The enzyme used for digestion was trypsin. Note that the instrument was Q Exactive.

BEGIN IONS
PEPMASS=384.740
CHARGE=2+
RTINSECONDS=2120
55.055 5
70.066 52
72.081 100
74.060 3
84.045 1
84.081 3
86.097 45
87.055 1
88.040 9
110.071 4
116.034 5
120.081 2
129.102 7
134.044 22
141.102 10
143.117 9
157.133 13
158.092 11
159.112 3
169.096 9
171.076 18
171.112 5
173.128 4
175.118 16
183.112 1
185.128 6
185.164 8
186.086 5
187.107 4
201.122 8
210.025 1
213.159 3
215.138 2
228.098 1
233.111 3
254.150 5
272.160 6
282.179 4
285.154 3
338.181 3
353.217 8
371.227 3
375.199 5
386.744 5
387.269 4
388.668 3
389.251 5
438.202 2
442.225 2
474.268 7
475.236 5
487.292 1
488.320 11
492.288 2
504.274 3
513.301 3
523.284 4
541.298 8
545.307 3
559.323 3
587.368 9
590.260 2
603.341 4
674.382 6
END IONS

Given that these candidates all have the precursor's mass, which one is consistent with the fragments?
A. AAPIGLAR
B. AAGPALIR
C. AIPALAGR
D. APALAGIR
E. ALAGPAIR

Select C (AIPALAGR). Ion types: b and y; matched: 2 for A, 1 for B, 5 for C, 3 for D and 2 for E.

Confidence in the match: 0.85
Labelled peaks:
y1 +R 175.12
y5 487.29
b2 +AI 185.13
b3 +P 282.18
b4 +A 353.22
y1-17 158.09
a2 157.13
Imm-P 70.07
Imm-L/I 86.10